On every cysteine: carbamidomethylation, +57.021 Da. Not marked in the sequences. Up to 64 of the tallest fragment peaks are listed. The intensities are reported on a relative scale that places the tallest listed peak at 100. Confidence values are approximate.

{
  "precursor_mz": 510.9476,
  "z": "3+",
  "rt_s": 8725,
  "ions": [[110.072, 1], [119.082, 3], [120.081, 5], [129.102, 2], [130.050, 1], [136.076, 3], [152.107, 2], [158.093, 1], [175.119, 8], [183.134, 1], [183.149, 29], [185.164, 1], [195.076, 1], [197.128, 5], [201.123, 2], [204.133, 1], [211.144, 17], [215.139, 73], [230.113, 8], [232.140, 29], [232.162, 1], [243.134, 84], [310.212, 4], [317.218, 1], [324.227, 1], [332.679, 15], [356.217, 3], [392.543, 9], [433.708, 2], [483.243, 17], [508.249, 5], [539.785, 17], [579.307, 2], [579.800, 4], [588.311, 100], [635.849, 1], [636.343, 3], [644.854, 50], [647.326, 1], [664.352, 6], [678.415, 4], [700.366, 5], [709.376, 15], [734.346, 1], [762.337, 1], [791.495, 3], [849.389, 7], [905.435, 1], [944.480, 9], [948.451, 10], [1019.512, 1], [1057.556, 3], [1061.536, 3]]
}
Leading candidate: LELPIVSDRFEGR (99%)
PTMs: none
Monoisotopic mass: 1529.8202 Da
Matched intensity: 90%
Backbone bonds with an ion: 10 of 12
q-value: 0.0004
Peak annotations: [(120.081, "imm F"), (158.093, "y1-NH3"), (175.119, "y1"), (183.149, "internal-LP-CO"), (211.144, "internal-LP"), (215.139, "a2"), (232.140, "y2"), (243.134, "b2"), (310.212, "internal-PIV"), (324.227, "internal-LPI"), (332.679, "y5++"), (356.217, "b3"), (392.543, "y10+++"), (433.708, "y7++"), (483.243, "y8++"), (508.249, "y4"), (539.785, "y9++"), (579.307, "y10-H2O++"), (579.800, "y10-NH3++"), (588.311, "y10++"), (635.849, "y11-H2O++"), (636.343, "y11-NH3++"), (644.854, "y11++"), (647.326, "y5-NH3"), (664.352, "y5"), (700.366, "y12-H2O++"), (709.376, "y12++"), (849.389, "y7-NH3"), (948.451, "y8-NH3"), (1061.536, "y9-NH3")]

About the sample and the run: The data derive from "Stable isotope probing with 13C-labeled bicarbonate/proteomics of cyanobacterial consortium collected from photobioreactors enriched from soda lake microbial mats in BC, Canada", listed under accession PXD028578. The sample analysed here came from Phormidium sp. OSCR. The sample: material: cell pellet; treatment: 13C-bicarbonate (2% 13C); setting: stirred photobioreactor, 16:8 h light:dark. Proteins were cut into peptides with trypsin. Tandem mass spectra were obtained on Q Exactive by means of HCD fragmentation.